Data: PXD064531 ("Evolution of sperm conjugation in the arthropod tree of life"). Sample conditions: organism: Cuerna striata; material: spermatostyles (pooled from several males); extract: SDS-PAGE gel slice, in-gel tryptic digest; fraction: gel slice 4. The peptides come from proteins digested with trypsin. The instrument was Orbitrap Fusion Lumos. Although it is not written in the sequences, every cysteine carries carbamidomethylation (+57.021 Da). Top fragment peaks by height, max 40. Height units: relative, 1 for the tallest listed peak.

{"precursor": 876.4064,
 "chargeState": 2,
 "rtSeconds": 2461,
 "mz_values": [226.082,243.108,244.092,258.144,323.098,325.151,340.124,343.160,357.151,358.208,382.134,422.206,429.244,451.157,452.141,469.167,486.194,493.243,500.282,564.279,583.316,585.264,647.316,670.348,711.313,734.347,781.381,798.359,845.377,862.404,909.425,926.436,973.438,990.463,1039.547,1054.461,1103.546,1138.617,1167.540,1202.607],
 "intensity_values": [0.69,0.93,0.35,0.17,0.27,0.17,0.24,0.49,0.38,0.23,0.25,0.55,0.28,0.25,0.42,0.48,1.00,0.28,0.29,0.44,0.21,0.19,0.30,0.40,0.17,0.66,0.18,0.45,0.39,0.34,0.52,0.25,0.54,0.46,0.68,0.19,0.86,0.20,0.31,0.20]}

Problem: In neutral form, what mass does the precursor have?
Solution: That works out to 1750.798 Da: (m/z − 1.00728) × 2.

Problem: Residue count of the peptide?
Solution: Number of residues: 15.

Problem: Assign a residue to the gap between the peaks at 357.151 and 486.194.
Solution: The match is glutamate (E): gap 129.043, residue mass 129.043.

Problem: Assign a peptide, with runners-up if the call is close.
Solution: NQNEVLQQSM[Oxidation]AAM[Oxidation]QK [0.99]

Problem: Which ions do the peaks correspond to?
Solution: y3 = 422.206, y4 = 493.243, y5 = 564.279, y6 = 711.313, y9 = 1054.461, y10 = 1167.540, b2 = 243.108, b3 = 357.151, b4 = 486.194, b5 = 585.264, y2-NH3 = 258.144, y3-CH4SO = 358.208, y4-CH4SO = 429.244, y5-CH4SO = 500.282, y6-CH4SO = 647.316, y7-CH4SO = 734.347, y8-CH4SO = 862.404, y9-CH4SO = 990.463, y10-CH4SO = 1103.546, b2-NH3 = 226.082, b3-NH3 = 340.124, b4-NH3 = 469.167, int. NE = 244.092, int. NEV-H2O = 325.151, int. NEV = 343.160

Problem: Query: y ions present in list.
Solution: y3, y4, y5, y6, y9 and y10.